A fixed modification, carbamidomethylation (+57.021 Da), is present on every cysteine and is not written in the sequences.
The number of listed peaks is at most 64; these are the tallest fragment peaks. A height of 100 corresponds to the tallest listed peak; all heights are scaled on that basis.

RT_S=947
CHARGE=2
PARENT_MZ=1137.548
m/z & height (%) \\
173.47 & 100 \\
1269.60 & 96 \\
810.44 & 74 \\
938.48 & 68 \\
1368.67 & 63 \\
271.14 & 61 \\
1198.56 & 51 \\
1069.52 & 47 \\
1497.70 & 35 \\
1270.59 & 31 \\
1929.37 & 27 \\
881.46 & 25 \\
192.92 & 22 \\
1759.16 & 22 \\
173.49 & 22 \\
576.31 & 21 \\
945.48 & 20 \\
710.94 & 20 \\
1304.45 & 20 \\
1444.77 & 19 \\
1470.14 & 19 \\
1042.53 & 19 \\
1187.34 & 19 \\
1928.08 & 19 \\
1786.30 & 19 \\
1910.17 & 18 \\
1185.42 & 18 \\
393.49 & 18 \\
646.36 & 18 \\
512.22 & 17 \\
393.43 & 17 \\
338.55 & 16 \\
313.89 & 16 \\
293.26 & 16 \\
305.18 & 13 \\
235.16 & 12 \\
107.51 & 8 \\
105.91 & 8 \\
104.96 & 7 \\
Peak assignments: 576.31 y6; 810.44 y8; 881.46 y9; 938.48 y10; 1069.52 y11; 1198.56 y12; 1269.60 y13; 1368.67 y14; 1497.70 y15
Proposed peptide: IK(gg)EEYEVAEMGAPHGSASVR
Probability: 90%
Formula: C96H152N28O34S; Share of listed intensity explained: 42%; Backbone bonds with an ion: 9 of 19; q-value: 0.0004; Organism: Mus musculus; Measured neutral mass: 2273.081 Da; Order not fixed by the main ion series: I1-Y5, P13-H14, G15-R20

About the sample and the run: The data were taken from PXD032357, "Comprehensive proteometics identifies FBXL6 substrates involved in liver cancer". The sample comes from Mus musculus. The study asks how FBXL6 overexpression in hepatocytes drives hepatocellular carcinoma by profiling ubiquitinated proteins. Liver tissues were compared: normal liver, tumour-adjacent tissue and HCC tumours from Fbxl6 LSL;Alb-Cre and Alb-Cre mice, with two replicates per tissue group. Experimental condition: material: liver tissue; health: normal tissue. Protease used: trypsin. Fragmentation: HCD; instrument: Orbitrap Fusion.